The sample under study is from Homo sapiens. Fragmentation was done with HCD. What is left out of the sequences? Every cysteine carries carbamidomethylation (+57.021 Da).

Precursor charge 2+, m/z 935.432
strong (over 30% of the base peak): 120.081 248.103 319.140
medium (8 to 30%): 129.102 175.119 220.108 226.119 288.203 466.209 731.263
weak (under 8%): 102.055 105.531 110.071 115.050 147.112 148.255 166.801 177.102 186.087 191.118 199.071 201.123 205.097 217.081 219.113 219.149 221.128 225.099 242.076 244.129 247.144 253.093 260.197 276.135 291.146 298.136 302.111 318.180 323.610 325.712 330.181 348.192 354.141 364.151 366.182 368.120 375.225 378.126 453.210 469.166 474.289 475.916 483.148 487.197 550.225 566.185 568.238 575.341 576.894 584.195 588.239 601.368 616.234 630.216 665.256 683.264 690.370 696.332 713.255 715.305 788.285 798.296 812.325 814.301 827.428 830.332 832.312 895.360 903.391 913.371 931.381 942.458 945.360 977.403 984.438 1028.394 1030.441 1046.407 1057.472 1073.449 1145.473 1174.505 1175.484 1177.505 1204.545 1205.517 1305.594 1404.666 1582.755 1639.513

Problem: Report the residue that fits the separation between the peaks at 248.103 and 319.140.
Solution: gap=71.037; residue=alanine (A); residue mass=71.037

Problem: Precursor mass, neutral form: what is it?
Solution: (m/z − 1.00728) × 2 = 1868.849 Da.

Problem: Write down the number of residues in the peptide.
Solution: Peptide length = 16 residues.

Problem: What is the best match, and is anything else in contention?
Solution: (+43.01)-GFAFVTFDDHDTVDKI
Est. probability: 0.99

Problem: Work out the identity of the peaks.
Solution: b3 319.140 | imm F 120.081 | b2 248.103 | b4 466.209 | a2 220.108 | int. FA 219.113 | y7 827.428 | int. DH 253.093 | y2 260.197 | int. FA-CO 191.118 | imm H 110.071 | y11 1305.594 | int. FV-CO 219.149 | int. DK 244.129 | y3 375.225 | int. DDH 368.120 | int. VT 201.123 | y5 575.341 | int. DDHD 483.148 | y9 1057.472 | y6 690.370 | int. FV 247.144 | int. FVT-H2O 330.181 | int. DHDT 469.166 | a3 291.146 | y8 942.458 | int. FVT 348.192 | int. HDT 354.141 | y10 1204.545 | int. AFV 318.180 | int. DT 217.081 | y12 1404.666 | int. DT-H2O 199.071 | y4 474.289 | int. FAF 366.182 | int. DH-CO 225.099 | int. HDTV 453.210 | int. TFD 364.151

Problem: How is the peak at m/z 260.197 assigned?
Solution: Peak m/z 260.197 -> y2: the last 2 residues (KI), charge 1+.

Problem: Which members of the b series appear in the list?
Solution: b2, b3 and b4.

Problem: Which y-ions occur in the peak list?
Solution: y2, y3, y4, y5, y6, y7, y8, y9, y10, y11 and y12.

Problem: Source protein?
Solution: Heterogeneous nuclear ribonucleoprotein A3 (HNRNPA3, P51991), residues 168 to 183.